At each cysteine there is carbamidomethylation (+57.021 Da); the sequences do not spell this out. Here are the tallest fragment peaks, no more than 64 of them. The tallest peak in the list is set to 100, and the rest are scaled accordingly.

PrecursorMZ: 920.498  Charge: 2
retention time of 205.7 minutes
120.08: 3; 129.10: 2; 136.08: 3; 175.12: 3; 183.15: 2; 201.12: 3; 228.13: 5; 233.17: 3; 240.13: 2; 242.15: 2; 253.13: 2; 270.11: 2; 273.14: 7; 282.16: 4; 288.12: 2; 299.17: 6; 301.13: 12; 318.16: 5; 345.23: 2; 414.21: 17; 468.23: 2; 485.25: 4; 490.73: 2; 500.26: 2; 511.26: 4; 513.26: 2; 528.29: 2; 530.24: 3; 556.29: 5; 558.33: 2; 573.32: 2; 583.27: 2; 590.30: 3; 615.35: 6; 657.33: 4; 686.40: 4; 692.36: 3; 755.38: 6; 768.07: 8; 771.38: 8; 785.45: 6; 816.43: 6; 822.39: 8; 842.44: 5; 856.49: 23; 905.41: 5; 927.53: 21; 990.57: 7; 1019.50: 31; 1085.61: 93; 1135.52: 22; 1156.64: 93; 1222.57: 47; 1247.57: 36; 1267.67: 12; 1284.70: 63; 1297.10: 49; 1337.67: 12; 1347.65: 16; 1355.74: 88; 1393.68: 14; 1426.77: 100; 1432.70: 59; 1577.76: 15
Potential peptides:
1) NWLAAQAGTAAVQNVLGR - 99%
Modifications: none
Elemental formula: C80H130N26O24
Calculated monoisotopic mass: 1838.9751 Da
Share of listed intensity explained: 58%
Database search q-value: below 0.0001
Source protein: Golgi apparatus membrane protein TVP23 homolog (BN1205_052360, B9QH99)
Measured neutral mass: 1838.981 Da
Order not fixed by the main ion series: N1-W2, G8-T9, N14-V15, L16-G17
Assignments:
- 175.12: y(1)
- 345.23: y(3)
- 558.33: y(5)
- 686.40: y(6)
- 785.45: y(7)
- 856.49: y(8)
- 927.53: y(9)
- 1085.61: y(11)
- 1156.64: y(12)
- 1284.70: y(13)
- 1355.74: y(14)
- 1426.77: y(15)
- 301.13: b(2)
- 414.21: b(3)
- 485.25: b(4)
- 556.29: b(5)
- 755.38: b(7)
- 1267.67: y(13)-17
- 468.23: b(4)-17
- 273.14: a(2)
- 528.29: a(5)
- 228.13: internal VQ
- 242.15: internal AAV
- 299.17: internal AVQ

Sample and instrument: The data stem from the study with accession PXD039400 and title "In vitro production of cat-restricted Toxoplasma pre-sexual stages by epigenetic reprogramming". The study covers Homo sapiens and Toxoplasma gondii RH. Experimental condition: strain: RH AP2XII-1 mAID / AP2XI-2 mAID; material: infected human foreskin fibroblast cells; genotype: AP2XII-1 and AP2XI-2 conditional double knockdown (auxin-inducible degron); treatment: indole-3-acetic acid (AP2 depletion); time: 48 h; medium: DMEM with 10% fetal bovine serum. Digestion enzyme: trypsin. Instrument | Q Exactive HF.